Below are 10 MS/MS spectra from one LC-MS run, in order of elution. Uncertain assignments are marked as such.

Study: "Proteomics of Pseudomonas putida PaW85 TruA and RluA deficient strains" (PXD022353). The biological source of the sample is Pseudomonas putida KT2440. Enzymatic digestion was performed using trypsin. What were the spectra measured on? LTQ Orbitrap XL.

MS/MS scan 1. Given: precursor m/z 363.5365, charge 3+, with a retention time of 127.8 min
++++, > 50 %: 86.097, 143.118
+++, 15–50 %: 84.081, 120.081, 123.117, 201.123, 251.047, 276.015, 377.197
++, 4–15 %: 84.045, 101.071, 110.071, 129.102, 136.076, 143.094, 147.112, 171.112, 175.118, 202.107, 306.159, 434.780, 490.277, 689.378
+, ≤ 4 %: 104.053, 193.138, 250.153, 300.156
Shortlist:
* GIEVAQIAMR isolated at M+1 | firm, 99%
Marked peaks: y1 175.118 | y2 306.159 | y3 377.197 | y4 490.277 | y6 689.378 | b2 171.112 | b3 300.156 | a2 143.118 | immonium E-H2O 84.045 | immonium L/I 86.097 | immonium Q 101.071 | immonium M 104.053

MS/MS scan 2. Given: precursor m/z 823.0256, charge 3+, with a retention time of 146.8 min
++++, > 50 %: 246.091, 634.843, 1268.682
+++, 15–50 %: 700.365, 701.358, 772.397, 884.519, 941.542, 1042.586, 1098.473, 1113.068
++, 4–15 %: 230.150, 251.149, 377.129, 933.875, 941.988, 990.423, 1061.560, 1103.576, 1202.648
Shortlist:
* AAQDTLNEDFAGC[+57.0215]WDAPGERDK isolated at M+1 | tentative, 60%
* none of these | tentative, 40%
Marked peaks: y6 701.358 | y7 772.397 | y16(2+) 933.875 | y17(2+) 990.423 | y19(2+) 1098.473

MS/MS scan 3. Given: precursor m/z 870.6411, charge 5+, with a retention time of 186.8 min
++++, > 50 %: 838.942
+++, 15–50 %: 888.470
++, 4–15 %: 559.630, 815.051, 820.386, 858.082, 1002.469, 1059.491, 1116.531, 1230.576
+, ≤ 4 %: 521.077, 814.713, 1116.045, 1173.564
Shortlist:
* ETLEYHHDKHHNTYVVNLNNLVPGTEFEGKTLEEIVK isolated at M+2 | tentative, 55%
* none of these | tentative, 45%
Marked peaks: y15(2+) 838.942 | y15(3+) 559.630 | y16(2+) 888.470 | b16(2+) 1002.469 | b17(2+) 1059.491 | b18(2+) 1116.045 | b20(3+) 820.386 | b21(3+) 858.082

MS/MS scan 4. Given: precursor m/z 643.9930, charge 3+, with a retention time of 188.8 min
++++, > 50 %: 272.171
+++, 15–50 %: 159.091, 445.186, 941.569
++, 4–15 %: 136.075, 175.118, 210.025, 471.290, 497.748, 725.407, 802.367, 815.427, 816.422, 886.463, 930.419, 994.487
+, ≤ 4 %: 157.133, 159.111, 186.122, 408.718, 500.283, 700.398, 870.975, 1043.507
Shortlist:
* IQRDWC[+57.0215]ALADTVLDPR isolated at M+1 | good, 90%
Marked peaks: y1 175.118 | y2 272.171 | y4 500.283 | y6 700.398 | y7 815.427 | y8 886.463 | b7 930.419 | b8 1043.507 | immonium W 159.091 | y7 isotope 816.422

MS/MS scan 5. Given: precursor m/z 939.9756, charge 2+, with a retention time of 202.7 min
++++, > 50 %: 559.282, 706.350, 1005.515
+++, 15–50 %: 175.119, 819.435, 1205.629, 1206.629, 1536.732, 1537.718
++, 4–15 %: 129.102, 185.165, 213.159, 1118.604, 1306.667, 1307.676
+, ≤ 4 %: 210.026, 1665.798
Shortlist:
* VLQDDTSIWIFPEGTR isolated at M+2 | firm, 98%
Marked peaks: y1 175.119 | y5 559.282 | y6 706.350 | y7 819.435 | y8 1005.515 | y9 1118.604 | y10 1205.629 | y11 1306.667 | y13 1536.732 | b2 213.159 | a2 185.165 | y10 isotope 1206.629 | y11 isotope 1307.676

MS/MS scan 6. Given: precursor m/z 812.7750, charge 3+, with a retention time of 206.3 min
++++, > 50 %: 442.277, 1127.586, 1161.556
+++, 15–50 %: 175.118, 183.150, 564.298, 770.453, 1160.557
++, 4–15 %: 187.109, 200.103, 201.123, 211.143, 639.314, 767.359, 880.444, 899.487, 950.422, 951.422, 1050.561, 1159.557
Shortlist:
* EQNPAVQIIGLQPM[+15.9949]EGSAIPGIR isolated at M+2 | good, 85%
* none of these | speculative, 15%
Marked peaks: y1 175.118 | y4 442.277 | y8 770.453 | y9 899.487 | b6 639.314 | b7 767.359 | b8 880.444 | b10 1050.561

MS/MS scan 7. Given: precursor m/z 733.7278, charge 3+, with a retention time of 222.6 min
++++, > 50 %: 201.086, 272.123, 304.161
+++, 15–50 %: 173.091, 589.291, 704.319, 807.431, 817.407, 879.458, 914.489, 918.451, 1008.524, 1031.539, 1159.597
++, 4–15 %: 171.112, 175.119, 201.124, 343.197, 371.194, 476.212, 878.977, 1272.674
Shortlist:
* AEAVAGADKLLQLTLDIGDER isolated at M+1 | firm, 99%
Marked peaks: y1 175.119 | y2 304.161 | y4 476.212 | y5 589.291 | y6 704.319 | y7 817.407 | y8 918.451 | y9 1031.539 | y10 1159.597 | y11 1272.674 | y16(2+) 878.977 | y17(2+) 914.489 | b2 201.086 | b3 272.123 | b4 371.194 | a2 173.091 | a4 343.197 | internal-AV 171.112

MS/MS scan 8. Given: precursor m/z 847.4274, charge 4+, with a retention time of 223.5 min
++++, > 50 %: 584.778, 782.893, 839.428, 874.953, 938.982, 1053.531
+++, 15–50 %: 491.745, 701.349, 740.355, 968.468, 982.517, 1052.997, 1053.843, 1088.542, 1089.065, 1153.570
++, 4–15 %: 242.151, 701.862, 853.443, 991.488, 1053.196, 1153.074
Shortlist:
* DLPADKQAEIEADIQALYAERPALAMVNSDK isolated at M+1 | good, 85%
* none of these | speculative, 15%
Marked peaks: y14(2+) 782.893 | y16(2+) 874.953 | y17(2+) 938.982 | y21(2+) 1153.074 | y29(3+) 1053.196 | b8 839.428 | b9 968.468 | internal-IQ 242.151 | y29(3+) isotope 1053.531 | y21(2+) isotope 1153.570

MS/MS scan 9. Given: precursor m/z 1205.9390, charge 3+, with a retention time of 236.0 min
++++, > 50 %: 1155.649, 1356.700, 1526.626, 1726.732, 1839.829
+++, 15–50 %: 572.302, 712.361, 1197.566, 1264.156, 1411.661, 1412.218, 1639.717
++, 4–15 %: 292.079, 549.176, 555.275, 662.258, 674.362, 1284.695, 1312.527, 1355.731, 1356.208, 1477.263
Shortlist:
* MC[+57.0215]EQLLQGGAPGLHFYTLN[+0.9840]QAEPSLAIWNNLK isolated at M+1 | fair, 70%
* MC[+57.0215]EQLLQGGAPGLHFYTLNQ[+0.9840]AEPSLAIWNNLK isolated at M+1 | speculative, 15%
* none of these | speculative, 15%
Marked peaks, taking the likeliest candidate: y5 674.362 | y10 1155.649 | y11 1284.695 | y12 1355.731 | y22(2+) 1264.156 | y25(2+) 1356.700 | y27(2+) 1477.263 | b2 292.079 | b4 549.176 | b5 662.258 | y26-NH3(2+) 1412.218

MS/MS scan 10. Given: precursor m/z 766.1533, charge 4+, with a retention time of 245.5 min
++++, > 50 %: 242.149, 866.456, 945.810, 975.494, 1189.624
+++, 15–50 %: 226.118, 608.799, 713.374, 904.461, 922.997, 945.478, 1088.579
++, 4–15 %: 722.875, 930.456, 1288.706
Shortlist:
* IISHEEIEHQISSILTGLYSLGGHRDR isolated at M+1 | tentative, 60%
* none of these | tentative, 40%
Marked peaks: y16(2+) 866.456 | y17(2+) 922.997 | y25(3+) 945.478 | b10(2+) 608.799 | y25(3+) isotope 945.810